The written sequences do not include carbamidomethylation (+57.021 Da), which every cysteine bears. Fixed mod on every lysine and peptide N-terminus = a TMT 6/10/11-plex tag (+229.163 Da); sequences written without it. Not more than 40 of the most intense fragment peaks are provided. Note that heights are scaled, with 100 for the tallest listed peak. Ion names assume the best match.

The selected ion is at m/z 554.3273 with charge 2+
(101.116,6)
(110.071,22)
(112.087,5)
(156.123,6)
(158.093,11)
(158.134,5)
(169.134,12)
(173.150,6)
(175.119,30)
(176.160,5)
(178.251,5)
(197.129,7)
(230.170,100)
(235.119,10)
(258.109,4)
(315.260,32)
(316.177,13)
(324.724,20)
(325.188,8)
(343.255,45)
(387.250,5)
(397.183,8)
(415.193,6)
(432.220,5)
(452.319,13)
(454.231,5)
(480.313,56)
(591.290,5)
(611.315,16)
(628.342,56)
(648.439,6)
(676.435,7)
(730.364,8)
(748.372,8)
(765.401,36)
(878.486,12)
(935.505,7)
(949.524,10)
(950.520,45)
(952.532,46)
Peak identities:
mz,ion
110.071,imm H
112.087,imm R-NH3
158.093,y1-NH3
169.134,int PV-CO
175.119,y1
197.129,int PV
230.170,whole tag
235.119,int HP
258.109,int QE
315.260,a1
325.188,int PVQ
343.255,b1
415.193,y3-NH3
432.220,y3
452.319,a2
454.231,int PVQE
480.313,b2
611.315,y5-NH3
628.342,y5
648.439,a4
676.435,b4
748.372,y6-NH3
765.401,y6
Peptide: IHPVQER
Confidence: 0.70
Runners-up: LHPVQER (0.25)
These differ only by I and L, which have the same mass.
Neutral mass: 1106.640 Da

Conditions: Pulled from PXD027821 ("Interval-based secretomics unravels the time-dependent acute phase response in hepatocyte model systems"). The sample was prepared from Homo sapiens. Recorded for this sample: material: secretome (cell culture supernatant). Cleaved with trypsin. Instrument | Q Exactive.